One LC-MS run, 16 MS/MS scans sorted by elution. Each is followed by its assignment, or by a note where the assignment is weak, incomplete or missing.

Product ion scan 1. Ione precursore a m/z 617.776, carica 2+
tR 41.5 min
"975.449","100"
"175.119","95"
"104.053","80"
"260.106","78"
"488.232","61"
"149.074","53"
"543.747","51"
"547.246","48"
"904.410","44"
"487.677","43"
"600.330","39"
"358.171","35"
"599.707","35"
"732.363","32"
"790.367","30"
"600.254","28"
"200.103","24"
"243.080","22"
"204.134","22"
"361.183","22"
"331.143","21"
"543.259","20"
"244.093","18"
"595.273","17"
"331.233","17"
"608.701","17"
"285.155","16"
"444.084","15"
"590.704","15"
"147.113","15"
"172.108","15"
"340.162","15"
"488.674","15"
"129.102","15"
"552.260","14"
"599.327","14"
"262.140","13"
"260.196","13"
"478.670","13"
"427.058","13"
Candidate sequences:
  MQAGDK(cam)GEADR (prob. 70%)
Identified fragments: 975.449 y_9, 175.119 y_1, 104.053 imm M, 260.106 b_2, 488.232 y_9(2+), 543.747 y_10-NH3(2+), 547.246 y_5, 904.410 y_8, 358.171 y_6-NH3(2+), 732.363 y_6, 200.103 internal QA, 243.080 b_2-NH3, 361.183 y_3, 331.143 b_3, 244.093 internal AGD, 172.108 internal QA-CO, 552.260 y_10(2+)

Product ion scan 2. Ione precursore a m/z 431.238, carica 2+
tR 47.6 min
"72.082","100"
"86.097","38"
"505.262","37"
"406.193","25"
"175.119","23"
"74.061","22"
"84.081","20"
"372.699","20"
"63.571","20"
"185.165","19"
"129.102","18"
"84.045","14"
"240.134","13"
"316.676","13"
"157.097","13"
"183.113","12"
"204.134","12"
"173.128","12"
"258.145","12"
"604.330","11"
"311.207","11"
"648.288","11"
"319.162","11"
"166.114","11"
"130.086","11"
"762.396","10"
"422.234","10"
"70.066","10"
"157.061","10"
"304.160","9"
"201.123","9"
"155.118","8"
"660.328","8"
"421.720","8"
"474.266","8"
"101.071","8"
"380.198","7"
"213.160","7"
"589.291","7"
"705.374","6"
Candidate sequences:
  VGTVVSD(cam)K (prob. 70%)
Identified fragments: 72.082 imm V, 505.262 y_4, 406.193 y_3, 74.061 imm T, 84.081 imm K-NH3, 372.699 y_7-H2O(2+), 129.102 a_2, 240.134 b_3-H2O, 157.097 b_2, 183.113 internal TV-H2O, 173.128 internal TV-CO, 258.145 b_3, 604.330 y_5, 319.162 y_2, 130.086 y_1-NH3, 762.396 y_7, 422.234 prec-H2O(2+), 201.123 internal TV, 705.374 y_6

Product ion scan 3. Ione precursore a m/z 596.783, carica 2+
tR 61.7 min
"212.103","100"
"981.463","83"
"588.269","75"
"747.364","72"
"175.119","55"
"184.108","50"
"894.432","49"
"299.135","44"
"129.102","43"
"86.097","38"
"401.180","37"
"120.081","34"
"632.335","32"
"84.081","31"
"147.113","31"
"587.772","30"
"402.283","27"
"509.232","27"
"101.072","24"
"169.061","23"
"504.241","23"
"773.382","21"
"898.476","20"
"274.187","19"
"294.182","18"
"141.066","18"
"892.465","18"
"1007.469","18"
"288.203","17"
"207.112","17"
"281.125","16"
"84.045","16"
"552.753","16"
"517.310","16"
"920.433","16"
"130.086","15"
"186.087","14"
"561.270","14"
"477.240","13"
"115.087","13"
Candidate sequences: unidentified

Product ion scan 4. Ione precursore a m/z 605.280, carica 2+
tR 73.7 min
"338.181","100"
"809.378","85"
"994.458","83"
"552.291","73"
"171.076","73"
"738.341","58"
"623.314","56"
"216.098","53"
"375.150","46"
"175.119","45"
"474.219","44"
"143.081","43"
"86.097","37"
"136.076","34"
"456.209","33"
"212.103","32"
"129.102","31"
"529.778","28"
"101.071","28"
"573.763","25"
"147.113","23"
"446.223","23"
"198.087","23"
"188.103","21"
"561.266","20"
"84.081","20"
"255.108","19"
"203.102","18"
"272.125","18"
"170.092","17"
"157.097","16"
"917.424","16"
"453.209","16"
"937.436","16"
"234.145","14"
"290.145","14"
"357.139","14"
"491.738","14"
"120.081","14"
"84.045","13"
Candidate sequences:
  (cam)-GTGQADGLDYR (prob. 65%)
Identified fragments: 338.181 y_2, 809.378 y_7, 994.458 y_9, 738.341 y_6, 623.314 y_5, 216.098 b_2, 175.119 y_1, 86.097 imm L/I, 136.076 imm Y, 101.071 imm Q, 198.087 b_2-H2O, 188.103 a_2, 255.108 b_3-H2O, 453.209 y_3, 937.436 y_8, 84.045 imm Q-NH3

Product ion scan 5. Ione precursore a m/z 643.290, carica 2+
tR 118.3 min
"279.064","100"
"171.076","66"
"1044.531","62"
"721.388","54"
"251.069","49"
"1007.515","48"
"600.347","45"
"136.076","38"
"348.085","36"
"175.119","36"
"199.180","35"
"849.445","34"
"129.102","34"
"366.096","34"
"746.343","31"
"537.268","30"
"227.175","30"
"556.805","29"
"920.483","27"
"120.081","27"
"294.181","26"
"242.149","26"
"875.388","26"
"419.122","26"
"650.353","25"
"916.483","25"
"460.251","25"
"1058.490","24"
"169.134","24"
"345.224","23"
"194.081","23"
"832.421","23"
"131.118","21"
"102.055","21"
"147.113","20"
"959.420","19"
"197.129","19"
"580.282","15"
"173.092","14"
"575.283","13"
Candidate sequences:
  DM(diox)SAQALNEFK (prob. 85%)
Modified residues: dioxidation on M2 | Monoisotopic mass: 1284.5656 Da | Bond coverage: 8 of 10
Identified fragments: 279.064 b_2, 721.388 y_6, 251.069 a_2, 1007.515 y_9, 348.085 b_3-H2O, 849.445 y_7, 129.102 y_1-H2O, 366.096 b_3, 537.268 y_4, 920.483 y_8, 120.081 imm F, 294.181 y_2, 419.122 b_4-H2O, 650.353 y_5, 832.421 y_7-NH3, 102.055 imm E, 147.113 y_1

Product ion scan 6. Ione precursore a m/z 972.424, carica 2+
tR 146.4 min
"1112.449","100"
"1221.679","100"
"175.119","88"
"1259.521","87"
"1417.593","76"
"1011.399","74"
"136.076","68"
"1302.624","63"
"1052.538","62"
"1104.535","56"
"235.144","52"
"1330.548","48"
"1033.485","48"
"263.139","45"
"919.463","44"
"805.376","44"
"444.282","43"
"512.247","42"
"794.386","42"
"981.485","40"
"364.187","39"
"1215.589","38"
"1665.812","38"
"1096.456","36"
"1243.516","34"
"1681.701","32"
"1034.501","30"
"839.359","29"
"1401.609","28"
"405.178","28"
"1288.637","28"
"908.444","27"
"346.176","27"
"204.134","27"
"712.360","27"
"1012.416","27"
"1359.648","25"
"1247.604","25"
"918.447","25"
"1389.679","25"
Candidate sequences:
  YVTYSAFTGDASVM(diox)EDR (prob. 85%)
Modified residues: dioxidation on M14 | Monoisotopic mass: 1942.8255 Da | Bond coverage: 9 of 16
Identified fragments: 1112.449 y_10, 175.119 y_1, 1259.521 y_11, 1417.593 y_13, 1011.399 y_9, 136.076 imm Y, 235.144 a_2, 1330.548 y_12, 263.139 b_2, 364.187 b_3, 1681.701 y_15, 839.359 y_7, 346.176 b_3-H2O

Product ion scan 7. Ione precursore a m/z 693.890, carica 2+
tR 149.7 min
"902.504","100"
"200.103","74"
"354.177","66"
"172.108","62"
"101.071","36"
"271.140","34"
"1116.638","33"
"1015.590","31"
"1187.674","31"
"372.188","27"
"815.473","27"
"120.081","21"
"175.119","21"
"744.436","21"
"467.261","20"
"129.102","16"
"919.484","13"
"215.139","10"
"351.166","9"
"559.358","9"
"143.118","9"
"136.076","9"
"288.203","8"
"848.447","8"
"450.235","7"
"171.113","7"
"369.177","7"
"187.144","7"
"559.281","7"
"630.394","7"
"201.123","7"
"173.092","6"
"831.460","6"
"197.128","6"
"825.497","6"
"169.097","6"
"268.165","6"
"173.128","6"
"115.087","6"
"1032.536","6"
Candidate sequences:
  (cam)-AAATISANASAIIR (prob. 70%)
Identified fragments: 902.504 y_9, 200.103 b_2, 354.177 b_4-H2O, 172.108 a_2, 101.071 a_1, 271.140 b_3, 1116.638 y_11, 1015.590 y_10, 1187.674 y_12, 372.188 b_4, 815.473 y_8, 175.119 y_1, 744.436 y_7, 467.261 b_5-H2O, 215.139 internal TI, 559.358 y_5, 288.203 y_2, 187.144 internal TI-CO, 630.394 y_6, 201.123 internal IS, 173.092 internal AT, 197.128 internal TI-H2O, 173.128 internal IS-CO

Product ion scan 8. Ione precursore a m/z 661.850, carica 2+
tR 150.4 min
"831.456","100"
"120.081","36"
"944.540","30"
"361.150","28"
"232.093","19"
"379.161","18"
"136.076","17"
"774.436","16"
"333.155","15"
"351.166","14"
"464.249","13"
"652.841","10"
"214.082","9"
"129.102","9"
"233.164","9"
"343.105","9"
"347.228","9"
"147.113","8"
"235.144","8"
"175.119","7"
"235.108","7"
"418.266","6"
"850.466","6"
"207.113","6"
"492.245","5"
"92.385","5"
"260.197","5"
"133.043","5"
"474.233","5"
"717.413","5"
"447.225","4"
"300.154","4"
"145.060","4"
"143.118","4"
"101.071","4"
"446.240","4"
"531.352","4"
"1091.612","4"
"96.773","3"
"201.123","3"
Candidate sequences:
  SGSFIGGGELASLK (prob. 99%)
Modified residues: none | Monoisotopic mass: 1321.6878 Da | Bond coverage: 11 of 13
Identified fragments: 831.456 y_9, 120.081 imm F, 944.540 y_10, 361.150 b_4-H2O, 232.093 b_3, 379.161 b_4, 774.436 y_8, 351.166 a_4, 464.249 a_5, 652.841 prec-H2O(2+), 214.082 b_3-H2O, 129.102 y_1-H2O, 347.228 y_3, 147.113 y_1, 235.108 internal SF, 418.266 y_4, 207.113 internal SF-CO, 492.245 b_5, 260.197 y_2, 474.233 b_5-H2O, 717.413 y_7, 300.154 internal GEL, 145.060 b_2, 531.352 y_5, 1091.612 y_11, 201.123 internal SL

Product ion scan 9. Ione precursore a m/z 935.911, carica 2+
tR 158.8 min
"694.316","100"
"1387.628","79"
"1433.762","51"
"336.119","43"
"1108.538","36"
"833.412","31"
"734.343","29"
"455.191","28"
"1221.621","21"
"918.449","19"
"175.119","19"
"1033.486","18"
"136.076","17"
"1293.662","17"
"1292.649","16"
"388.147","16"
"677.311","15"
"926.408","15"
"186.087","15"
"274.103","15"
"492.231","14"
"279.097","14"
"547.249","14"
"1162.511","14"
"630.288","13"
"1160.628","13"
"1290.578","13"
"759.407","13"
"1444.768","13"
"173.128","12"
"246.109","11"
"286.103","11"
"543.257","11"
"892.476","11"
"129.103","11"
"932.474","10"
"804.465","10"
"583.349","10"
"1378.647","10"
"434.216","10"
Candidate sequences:
  YDGFPGAEDLQQDMQR isolated at M+1 (prob. 99%)
Modified residues: none | Monoisotopic mass: 1868.7999 Da | Bond coverage: 10 of 15
Identified fragments: 694.316 y_12(2+), 1387.628 y_12, 336.119 b_3, 918.449 y_7, 175.119 y_1, 1033.486 y_8, 136.076 imm Y, 677.311 y_5, 926.408 prec-H2O(2+), 279.097 b_2, 1162.511 y_9, 1290.578 y_11, 434.216 y_3

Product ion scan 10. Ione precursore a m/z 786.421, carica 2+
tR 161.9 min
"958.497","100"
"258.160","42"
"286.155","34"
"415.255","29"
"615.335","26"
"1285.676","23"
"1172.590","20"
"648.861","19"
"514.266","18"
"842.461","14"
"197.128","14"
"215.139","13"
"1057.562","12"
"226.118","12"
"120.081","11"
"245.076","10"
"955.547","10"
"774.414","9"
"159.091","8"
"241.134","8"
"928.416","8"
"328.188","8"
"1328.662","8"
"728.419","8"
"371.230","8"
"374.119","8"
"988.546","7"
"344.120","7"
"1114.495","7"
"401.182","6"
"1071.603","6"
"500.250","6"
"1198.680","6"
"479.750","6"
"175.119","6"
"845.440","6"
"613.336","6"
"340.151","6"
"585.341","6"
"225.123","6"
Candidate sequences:
  WVIDVPTQAEGVTR isolated at M+1 (prob. 80%)
Identified fragments: 958.497 y_9, 258.160 a_2, 286.155 b_2, 1285.676 y_12, 1172.590 y_11, 514.266 b_4, 197.128 internal VP, 1057.562 y_10, 159.091 imm W, 328.188 internal VID, 479.750 y_9(2+), 175.119 y_1, 613.336 b_5, 585.341 a_5

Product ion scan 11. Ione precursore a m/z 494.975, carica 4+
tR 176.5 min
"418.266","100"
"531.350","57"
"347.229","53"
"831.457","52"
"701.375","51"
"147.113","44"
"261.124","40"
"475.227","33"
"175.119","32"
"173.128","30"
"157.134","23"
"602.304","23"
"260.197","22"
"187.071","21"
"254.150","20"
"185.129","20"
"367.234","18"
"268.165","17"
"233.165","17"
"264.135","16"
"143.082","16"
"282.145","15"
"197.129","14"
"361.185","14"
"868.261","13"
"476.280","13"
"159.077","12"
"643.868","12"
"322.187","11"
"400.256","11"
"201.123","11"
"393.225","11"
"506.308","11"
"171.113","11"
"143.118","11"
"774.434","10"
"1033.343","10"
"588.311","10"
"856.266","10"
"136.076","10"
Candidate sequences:
  AAVSADSSGSFIGGGELASLK with an iron(III) ion in place of three protons (+52.911 Da); the site is not settled (prob. 40%)
Identified fragments: 418.266 y_4, 531.350 y_5, 347.229 y_3, 831.457 y_9, 147.113 y_1, 157.134 internal LA-CO, 260.197 y_2, 187.071 internal GE, 185.129 internal LA, 143.082 b_2, 868.261 b_10-H2O, 159.077 internal SA, 322.187 y_6-NH3(2+), 400.256 y_4-H2O, 201.123 y_4-NH3(2+), 171.113 internal AV, 143.118 internal AV-CO, 774.434 y_8, 1033.343 b_11

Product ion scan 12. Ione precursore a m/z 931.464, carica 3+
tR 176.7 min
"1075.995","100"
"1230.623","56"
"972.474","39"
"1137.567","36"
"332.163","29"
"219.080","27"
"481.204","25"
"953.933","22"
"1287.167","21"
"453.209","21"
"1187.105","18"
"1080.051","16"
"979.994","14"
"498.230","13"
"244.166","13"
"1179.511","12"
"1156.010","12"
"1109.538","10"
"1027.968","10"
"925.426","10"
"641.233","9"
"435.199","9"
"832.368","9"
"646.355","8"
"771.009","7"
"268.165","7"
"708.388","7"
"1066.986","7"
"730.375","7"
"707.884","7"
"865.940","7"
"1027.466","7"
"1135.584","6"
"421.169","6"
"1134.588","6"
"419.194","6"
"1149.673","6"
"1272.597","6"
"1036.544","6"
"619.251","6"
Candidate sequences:
  M(ox)ALSVDSLVEQRPLYEVDEATGQPK isolated at M+1 (prob. 90%)
Modified residues: oxidation on M1 | Monoisotopic mass: 2790.3746 Da | Bond coverage: 10 of 24
Identified fragments: 1230.623 y_22(2+), 1137.567 y_20(2+), 332.163 b_3, 219.080 b_2, 1287.167 y_23(2+), 1187.105 y_21(2+), 1080.051 y_19(2+), 979.994 y_17(2+), 244.166 y_2, 268.165 b_3-CH4SO, 730.375 y_7, 865.940 y_15(2+), 419.194 b_4, 1036.544 y_18(2+)

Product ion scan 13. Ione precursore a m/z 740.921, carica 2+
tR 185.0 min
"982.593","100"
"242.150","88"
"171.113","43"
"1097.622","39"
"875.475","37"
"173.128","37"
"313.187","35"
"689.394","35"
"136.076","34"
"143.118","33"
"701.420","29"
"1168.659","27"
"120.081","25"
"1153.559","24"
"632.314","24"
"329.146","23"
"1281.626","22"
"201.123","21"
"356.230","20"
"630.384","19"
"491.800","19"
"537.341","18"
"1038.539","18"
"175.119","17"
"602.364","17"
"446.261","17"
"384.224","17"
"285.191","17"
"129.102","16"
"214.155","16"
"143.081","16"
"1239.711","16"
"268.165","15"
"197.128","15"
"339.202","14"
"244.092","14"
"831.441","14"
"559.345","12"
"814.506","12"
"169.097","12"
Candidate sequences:
  GLAAADPAIAALIE(cam)K (prob. 75%)
Identified fragments: 982.593 y_9, 242.150 b_3, 171.113 b_2, 1097.622 y_10, 313.187 b_4, 143.118 a_2, 701.420 y_6, 1168.659 y_11, 329.146 internal AAAD, 356.230 a_5, 630.384 y_5, 491.800 y_9(2+), 537.341 internal PAIAAL, 446.261 y_3, 384.224 b_5, 285.191 a_4, 129.102 y_1-H2O, 214.155 a_3, 143.081 internal AA, 559.345 y_4, 814.506 y_7, 169.097 internal PA

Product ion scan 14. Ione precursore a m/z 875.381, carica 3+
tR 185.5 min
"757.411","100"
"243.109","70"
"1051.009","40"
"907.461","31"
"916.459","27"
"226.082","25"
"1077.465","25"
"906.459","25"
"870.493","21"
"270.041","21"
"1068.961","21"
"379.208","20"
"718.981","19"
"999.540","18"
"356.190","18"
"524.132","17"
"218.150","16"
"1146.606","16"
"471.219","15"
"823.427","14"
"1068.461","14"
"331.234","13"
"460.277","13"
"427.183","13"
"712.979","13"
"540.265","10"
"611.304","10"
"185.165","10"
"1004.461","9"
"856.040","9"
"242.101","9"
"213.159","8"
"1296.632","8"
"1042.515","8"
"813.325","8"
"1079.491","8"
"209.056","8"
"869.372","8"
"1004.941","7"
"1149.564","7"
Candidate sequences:
  NQIDPGDGEDRDLFELPAEELAK with an iron(III) ion in place of three protons (+52.911 Da); the site is not settled (prob. 90%)
Identified fragments: 757.411 y_7, 243.109 b_2, 1051.009 y_19(2+), 907.461 y_16-H2O(2+), 916.459 y_16(2+), 226.082 b_2-NH3, 870.493 y_8, 379.208 y_7(2+), 999.540 y_9, 356.190 b_3, 524.132 b_4, 218.150 y_2, 1146.606 y_10, 823.427 y_14(2+), 331.234 y_3, 460.277 y_4, 427.183 internal PAEE, 540.265 internal PAEEL, 611.304 internal PAEELA, 869.372 prec-H2O(3+)

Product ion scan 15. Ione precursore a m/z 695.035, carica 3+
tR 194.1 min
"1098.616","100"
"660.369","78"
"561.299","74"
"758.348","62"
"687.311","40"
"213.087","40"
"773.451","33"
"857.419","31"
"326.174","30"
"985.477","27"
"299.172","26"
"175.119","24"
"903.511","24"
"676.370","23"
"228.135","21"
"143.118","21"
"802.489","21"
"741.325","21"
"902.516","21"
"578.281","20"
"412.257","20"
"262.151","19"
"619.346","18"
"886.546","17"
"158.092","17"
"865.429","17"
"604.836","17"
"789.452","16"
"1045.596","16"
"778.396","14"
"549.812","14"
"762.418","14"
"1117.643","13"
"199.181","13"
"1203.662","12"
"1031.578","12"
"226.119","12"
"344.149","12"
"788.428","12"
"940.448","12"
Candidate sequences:
  (cam)-LGAIC(cam)DAVQPDLIVGIESR (prob. 70%)
Identified fragments: 1098.616 y_10, 660.369 y_6, 561.299 y_5, 758.348 b_7, 687.311 b_6, 213.087 internal PD, 773.451 y_7, 857.419 b_8, 985.477 b_9, 299.172 b_3, 175.119 y_1, 228.135 b_2, 143.118 a_1, 412.257 b_4, 262.151 y_2, 158.092 y_1-NH3, 604.836 y_11-H2O(2+), 549.812 y_10(2+), 226.119 internal QP

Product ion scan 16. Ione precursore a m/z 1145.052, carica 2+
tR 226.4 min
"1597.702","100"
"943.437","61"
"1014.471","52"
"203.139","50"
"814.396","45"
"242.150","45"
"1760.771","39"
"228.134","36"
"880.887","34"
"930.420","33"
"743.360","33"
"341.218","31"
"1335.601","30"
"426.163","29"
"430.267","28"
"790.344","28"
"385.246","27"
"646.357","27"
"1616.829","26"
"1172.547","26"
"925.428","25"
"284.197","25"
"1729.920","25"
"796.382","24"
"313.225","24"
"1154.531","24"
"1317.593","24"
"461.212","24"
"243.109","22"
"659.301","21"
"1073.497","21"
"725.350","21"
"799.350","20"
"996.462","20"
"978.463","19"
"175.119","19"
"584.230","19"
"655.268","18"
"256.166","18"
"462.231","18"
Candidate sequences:
  GLLTGDDAAEAGTYFDYVVGALA (prob. 99%)
Modified residues: none | Monoisotopic mass: 2288.0849 Da | Bond coverage: 12 of 22
Identified fragments: 1597.702 b_16, 943.437 b_10, 1014.471 b_11, 203.139 y_2, 814.396 b_9, 242.150 internal GAL, 1760.771 b_17, 228.134 internal VGA, 743.360 b_8, 341.218 internal VGAL, 1335.601 b_14, 426.163 internal YFD, 430.267 y_5, 385.246 b_4, 1172.547 b_13, 925.428 b_10-H2O, 284.197 b_3, 796.382 b_9-H2O, 1154.531 b_13-H2O, 1317.593 b_14-H2O, 725.350 b_8-H2O, 996.462 b_11-H2O, 256.166 y_3-H2O

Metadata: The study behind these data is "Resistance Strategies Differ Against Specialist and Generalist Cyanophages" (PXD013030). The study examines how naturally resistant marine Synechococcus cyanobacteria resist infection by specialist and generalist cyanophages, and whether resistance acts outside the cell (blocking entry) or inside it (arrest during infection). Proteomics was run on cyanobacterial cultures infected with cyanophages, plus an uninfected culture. Sample conditions: organism: Synechococcus; treatment: cyanophage infection. Protease: trypsin. For these measurements the instrument was Q Exactive and fragmentation was done by HCD.